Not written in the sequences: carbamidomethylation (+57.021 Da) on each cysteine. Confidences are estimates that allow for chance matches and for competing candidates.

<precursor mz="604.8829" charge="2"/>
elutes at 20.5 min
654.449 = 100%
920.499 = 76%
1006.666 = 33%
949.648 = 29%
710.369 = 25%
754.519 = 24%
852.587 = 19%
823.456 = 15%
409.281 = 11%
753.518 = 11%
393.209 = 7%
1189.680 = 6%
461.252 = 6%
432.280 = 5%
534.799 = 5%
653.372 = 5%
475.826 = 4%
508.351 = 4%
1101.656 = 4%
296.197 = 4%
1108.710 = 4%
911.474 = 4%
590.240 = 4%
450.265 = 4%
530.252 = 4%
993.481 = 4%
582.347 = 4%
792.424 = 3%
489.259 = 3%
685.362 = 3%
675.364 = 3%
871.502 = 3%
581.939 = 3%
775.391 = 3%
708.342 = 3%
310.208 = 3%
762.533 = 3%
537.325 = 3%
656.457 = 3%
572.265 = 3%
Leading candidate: TTGPVVPVIVVK
Confidence: highly likely, 90%
Other possibilities: none in contention
Modifications: none
Formula: C57H101N13O15
Monoisotopic mass: 1207.7540 Da
Error: -2.3 ppm
Matched intensity: 46%
Cleavages seen: 5 of 11
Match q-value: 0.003
Peptide ends: one end was not made by the enzyme
Fragment annotation: int. PVV at 296.197 | int. PVI at 310.208 | int. VPVI at 409.281 | y6 at 654.449 | y7 at 753.518 | y8 at 852.587 | y9 at 949.648 | y10 at 1006.666

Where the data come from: Proteolysis was carried out with trypsin. Instrument of acquisition: timsTOF Pro.